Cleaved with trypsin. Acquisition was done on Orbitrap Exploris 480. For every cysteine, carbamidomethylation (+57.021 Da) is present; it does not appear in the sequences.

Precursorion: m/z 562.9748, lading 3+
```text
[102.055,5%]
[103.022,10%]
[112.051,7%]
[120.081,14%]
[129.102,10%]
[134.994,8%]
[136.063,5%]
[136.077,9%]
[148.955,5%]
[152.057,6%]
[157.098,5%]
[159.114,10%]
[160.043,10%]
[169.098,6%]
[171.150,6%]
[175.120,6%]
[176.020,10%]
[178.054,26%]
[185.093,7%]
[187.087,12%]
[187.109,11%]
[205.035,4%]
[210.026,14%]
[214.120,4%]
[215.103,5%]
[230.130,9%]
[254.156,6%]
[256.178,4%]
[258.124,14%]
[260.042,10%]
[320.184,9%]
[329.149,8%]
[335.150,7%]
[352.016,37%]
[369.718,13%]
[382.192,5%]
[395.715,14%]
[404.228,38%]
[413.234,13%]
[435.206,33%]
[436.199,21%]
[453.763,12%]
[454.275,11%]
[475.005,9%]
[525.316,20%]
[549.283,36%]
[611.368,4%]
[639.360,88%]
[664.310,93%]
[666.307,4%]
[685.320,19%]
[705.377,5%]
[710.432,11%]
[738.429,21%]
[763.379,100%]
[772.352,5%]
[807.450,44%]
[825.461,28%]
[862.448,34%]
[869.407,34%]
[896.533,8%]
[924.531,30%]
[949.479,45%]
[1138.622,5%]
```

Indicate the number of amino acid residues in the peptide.
Length: 15 residues.

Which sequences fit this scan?
RVPTANVSVVDLTCR
ID confidence: 0.99

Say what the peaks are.
y6 = 763.379, y5 = 664.310, b6 = 639.360, y8 = 949.479, b8-H2O = 807.450, b8-H2O^2 = 404.228, y4 = 549.283, y7 = 862.448, b9 = 924.531, b8 = 825.461, b7 = 738.429, y3 = 436.199, b5 = 525.316, b2-NH3^2 = 120.081, b8^2 = 413.234, b7^2 = 369.718, b9-H2O^2 = 453.763, a7 = 710.432, internal-VS = 187.109, b4 = 454.275, internal-VS-CO = 159.114, b6^2 = 320.184, a9 = 896.533, y2 = 335.150, y1 = 175.120, internal-VS-H2O = 169.098, b5-H2O^2 = 254.156, y6^2 = 382.192, b11 = 1138.622, internal-VD = 215.103, internal-NV = 214.120, b2 = 256.178, a6 = 611.368

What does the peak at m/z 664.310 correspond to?
m/z 664.310, ion y5, the last 5 residues (DLTCR), charge 1+.